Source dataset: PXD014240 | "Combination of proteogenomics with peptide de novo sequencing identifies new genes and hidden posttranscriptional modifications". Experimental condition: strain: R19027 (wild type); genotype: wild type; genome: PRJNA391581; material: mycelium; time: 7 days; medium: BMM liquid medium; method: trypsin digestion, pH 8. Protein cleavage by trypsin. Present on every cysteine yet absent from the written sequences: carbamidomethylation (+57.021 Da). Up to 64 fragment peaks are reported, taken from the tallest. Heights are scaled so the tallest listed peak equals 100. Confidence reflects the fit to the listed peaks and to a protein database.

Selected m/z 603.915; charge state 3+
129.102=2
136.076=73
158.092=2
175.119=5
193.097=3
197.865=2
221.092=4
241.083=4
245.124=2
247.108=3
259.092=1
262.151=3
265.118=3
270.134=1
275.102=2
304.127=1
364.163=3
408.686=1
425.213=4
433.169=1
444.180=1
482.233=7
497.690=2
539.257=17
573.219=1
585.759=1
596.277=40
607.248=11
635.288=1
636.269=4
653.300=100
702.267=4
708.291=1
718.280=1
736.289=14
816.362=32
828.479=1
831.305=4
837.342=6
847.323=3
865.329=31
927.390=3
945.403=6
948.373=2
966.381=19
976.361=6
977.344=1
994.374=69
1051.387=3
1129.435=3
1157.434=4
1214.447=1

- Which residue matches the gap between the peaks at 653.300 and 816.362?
  A residue mass of 163.063, that of tyrosine (Y), matches the observed gap of 163.062.

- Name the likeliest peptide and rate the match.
  YGRDDEEEYGGGGYSR
Match confidence: 99%

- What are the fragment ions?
  175.119 -> y1, 262.151 -> y2, 425.213 -> y3, 482.233 -> y4, 539.257 -> y5, 270.134 -> y5++, 596.277 -> y6, 653.300 -> y7, 816.362 -> y8, 408.686 -> y8++, 945.403 -> y9, 221.092 -> b2, 607.248 -> b5, 304.127 -> b5++, 736.289 -> b6, 865.329 -> b7, 433.169 -> b7++, 994.374 -> b8, 497.690 -> b8++, 1157.434 -> b9, 1214.447 -> b10, 158.092 -> y1-NH3, 245.124 -> y2-NH3, 635.288 -> y7-H2O, 636.269 -> y7-NH3, 927.390 -> y9-H2O, 718.280 -> b6-H2O, 847.323 -> b7-H2O, 976.361 -> b8-H2O, 977.344 -> b8-NH3, 193.097 -> a2, 708.291 -> a6, 837.342 -> a7, 966.381 -> a8, 1129.435 -> a9, 241.083 -> internal EE-H2O, 259.092 -> internal EE, 444.180 -> internal GRDD, 136.076 -> immonium Y

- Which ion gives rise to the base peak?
  The peak at m/z 653.300 belongs to y7, i.e. the last 7 residues (GGGGYSR), charge 1+.

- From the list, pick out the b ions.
  b2, b5, b6, b7, b8, b9 and b10.

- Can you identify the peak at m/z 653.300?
  The peak at m/z 653.300 belongs to y7, i.e. the last 7 residues (GGGGYSR), charge 1+.

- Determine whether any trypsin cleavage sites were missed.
  Yes, 1; the enzyme did not cut after R3.